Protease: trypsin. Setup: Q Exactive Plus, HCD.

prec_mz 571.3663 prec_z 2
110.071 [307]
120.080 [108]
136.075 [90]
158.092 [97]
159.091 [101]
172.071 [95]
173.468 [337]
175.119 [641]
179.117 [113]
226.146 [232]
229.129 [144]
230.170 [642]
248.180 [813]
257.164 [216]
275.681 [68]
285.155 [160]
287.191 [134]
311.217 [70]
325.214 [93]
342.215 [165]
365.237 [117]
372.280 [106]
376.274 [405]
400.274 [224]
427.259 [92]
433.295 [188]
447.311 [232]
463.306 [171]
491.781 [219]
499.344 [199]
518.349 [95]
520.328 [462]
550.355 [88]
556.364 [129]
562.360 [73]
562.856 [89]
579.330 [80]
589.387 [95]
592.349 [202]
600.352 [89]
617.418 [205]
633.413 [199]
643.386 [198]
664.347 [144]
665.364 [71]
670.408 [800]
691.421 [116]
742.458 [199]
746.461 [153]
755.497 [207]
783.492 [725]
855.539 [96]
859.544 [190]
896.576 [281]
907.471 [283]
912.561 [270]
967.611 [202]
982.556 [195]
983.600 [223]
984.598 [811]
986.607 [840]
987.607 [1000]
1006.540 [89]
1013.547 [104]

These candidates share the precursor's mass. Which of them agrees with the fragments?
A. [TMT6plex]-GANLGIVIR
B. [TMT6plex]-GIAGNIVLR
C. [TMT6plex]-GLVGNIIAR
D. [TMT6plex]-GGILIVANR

[TMT6plex]-GLVGNIIAR, listed as C. Matched b and y ions: 4 for A, 6 for B, 12 for C and 4 for D.

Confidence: 99%
Identified fragments:
670.408 → b5
783.492 → b6
230.170 → intact tag
175.119 → y1
896.576 → b7
400.274 → b2
755.497 → a6
967.611 → b8
499.344 → b3
742.458 → y7
643.386 → y6
342.215 → y3-NH3
285.155 → internal GNI
229.129 → y2-NH3
287.191 → b1
556.364 → b4
372.280 → a2
158.092 → y1-NH3
855.539 → y8
562.856 → prec-NH3++
562.360 → prec-H2O++